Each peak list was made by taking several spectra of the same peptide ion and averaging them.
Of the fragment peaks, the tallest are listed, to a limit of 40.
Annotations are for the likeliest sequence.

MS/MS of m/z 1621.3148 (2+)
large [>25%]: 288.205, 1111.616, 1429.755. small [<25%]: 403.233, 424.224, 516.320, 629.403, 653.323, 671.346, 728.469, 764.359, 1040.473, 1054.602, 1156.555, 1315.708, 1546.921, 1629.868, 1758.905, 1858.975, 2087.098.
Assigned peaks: 288.205 = y2 | 403.233 = y3 | 516.320 = y4 | 629.403 = y5 | 728.469 = y6 | 1054.602 = y9 | 1111.616 = y10 | 1315.708 = y12 | 1429.755 = y13 | 1629.868 = y15 | 1758.905 = y16 | 671.346 = b6 | 1156.555 = b10 | 424.224 = b4-H2O | 653.323 = b6-H2O | 1040.473 = b9-NH3
Plausible peptides:
#1 EIAQQTEQEVVEVETVNGFGPNDVILDIR: 90%
Mods: none
Chemical formula: C140H225N37O51
Backbone bonds with an ion: 13 of 28
Protein match: tRNA sulfurtransferase (thiI, P77718)
Location: 386-414
Taxon: Escherichia coli
Residues whose order the peaks leave open: E1-T6, E7-V10, V11-V13, T15-V16, G18-F19, P21-D23, I28-R29

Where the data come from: Sample: Escherichia coli. The method of fragmentation was HCD.